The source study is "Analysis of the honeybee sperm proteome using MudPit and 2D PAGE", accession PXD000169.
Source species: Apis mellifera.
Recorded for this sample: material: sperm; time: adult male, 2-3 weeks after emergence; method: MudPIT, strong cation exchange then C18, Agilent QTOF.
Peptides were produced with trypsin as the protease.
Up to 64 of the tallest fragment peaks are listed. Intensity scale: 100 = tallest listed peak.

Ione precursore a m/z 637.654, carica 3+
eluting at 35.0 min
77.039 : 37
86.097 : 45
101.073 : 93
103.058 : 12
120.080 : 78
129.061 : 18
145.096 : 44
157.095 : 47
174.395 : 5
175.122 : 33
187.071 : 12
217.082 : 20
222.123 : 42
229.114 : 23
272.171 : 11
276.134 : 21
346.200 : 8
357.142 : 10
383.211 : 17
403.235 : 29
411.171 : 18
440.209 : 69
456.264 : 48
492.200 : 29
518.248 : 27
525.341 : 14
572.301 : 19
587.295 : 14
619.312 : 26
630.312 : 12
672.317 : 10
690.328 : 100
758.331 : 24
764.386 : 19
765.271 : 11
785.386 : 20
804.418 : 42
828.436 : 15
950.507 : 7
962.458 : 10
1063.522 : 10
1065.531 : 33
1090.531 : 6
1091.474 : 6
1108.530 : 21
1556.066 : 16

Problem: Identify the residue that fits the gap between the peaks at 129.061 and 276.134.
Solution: Gap of 147.073 observed, consistent with residue mass 147.068 for phenylalanine (F).

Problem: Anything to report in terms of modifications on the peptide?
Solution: Negative.

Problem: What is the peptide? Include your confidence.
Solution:
* GAFGEGTLLDFIATDIDR 99%

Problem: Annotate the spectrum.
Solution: 175.122 (y1), 403.235 (y3), 518.248 (y4), 619.312 (y5), 690.328 (y6), 950.507 (y8), 1065.531 (y9), 129.061 (b2), 276.134 (b3), 1108.530 (b11), 672.317 (y6-H2O), 785.386 (y7-H2O), 828.436 (b9-H2O), 1090.531 (b11-H2O), 101.073 (a2), 187.071 (int GE), 217.082 (int TD), 86.097 (L/I immonium), 120.080 (F immonium)

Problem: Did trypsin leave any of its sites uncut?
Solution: No missed cleavages.

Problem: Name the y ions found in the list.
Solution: y1, y3, y4, y5, y6, y8 and y9.

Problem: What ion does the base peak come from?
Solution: The ion at m/z 690.328 is y6, corresponding to the last 6 residues (ATDIDR), charge 1+.

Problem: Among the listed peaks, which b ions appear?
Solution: b2, b3 and b11.